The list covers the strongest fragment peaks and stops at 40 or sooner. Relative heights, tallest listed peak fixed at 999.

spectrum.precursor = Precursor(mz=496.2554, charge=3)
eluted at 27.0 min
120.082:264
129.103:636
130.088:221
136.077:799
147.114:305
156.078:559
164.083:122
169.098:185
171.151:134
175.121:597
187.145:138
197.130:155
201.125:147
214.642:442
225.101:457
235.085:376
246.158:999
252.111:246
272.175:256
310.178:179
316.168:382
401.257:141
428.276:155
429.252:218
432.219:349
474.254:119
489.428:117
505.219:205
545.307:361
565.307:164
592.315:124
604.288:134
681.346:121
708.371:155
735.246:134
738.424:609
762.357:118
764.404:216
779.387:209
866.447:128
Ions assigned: 136.08 is imm(Y), 175.12 is y1, 246.16 is y2, 432.22 is y4, 474.25 is y9-H2O^2, 505.22 is b5-NH3, 545.31 is y5, 604.29 is b6-NH3, 708.37 is y6, 762.36 is b8-NH3, 779.39 is b8, 866.45 is y8
Proposed peptide: QGQHAVSAYLADAR - highly likely, 90%
Modifications: none
Explained intensity: 37%
Bonds covered: 6 of 13
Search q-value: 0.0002
Species: Homo sapiens

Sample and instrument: This one is from Homo sapiens. Sample details: strain: HEK293T; material: cells; treatment: untreated; extract: tandem affinity purification (streptavidin and S-protein beads). Cleaved with trypsin. Instrument: Q Exactive (fragmentation by HCD).